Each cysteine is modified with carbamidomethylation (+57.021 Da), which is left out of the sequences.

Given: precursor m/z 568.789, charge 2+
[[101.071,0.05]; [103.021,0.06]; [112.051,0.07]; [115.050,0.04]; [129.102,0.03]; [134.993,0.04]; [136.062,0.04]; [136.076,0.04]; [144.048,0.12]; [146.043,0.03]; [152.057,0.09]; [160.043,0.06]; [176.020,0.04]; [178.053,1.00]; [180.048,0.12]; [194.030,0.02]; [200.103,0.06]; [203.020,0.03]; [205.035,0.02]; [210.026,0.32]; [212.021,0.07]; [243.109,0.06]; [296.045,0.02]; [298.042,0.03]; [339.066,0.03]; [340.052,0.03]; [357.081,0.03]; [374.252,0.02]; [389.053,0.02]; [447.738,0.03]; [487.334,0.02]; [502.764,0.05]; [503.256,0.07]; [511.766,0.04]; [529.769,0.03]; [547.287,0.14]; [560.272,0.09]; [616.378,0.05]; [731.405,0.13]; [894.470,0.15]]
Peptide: [Carbamyl]-AQYDELARK
Probability correct: 0.85
PTMs: carbamylation on the N-terminus
Elemental formula: C48H77N15O17
Theoretical neutral mass: 1135.5622 Da
Protein match: Keratin, type I cytoskeletal 18 (KRT18, P05783)
Position in protein: 254-262
Neutral mass: 1135.563 Da
Residues whose order the peaks leave open: A7-K9
Fragment annotation: y3 (374.252); y4 (487.334); y5 (616.378); y6 (731.405); y7 (894.470); y7++ (447.738); y8++ (511.766); b1 (115.050); b2 (243.109); y1-H2O (129.102); y8-H2O++ (502.764); y8-NH3++ (503.256); precursor-NH3++ (560.272); immonium Q (101.071); immonium Y (136.076)

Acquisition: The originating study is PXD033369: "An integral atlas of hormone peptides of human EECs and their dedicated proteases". Organism(s): Homo sapiens. Sample details: genotype: PCSK1 and PCSK2 double knockout. Cleaved with trypsin. The experiment used Orbitrap Exploris 480 as its mass spectrometer.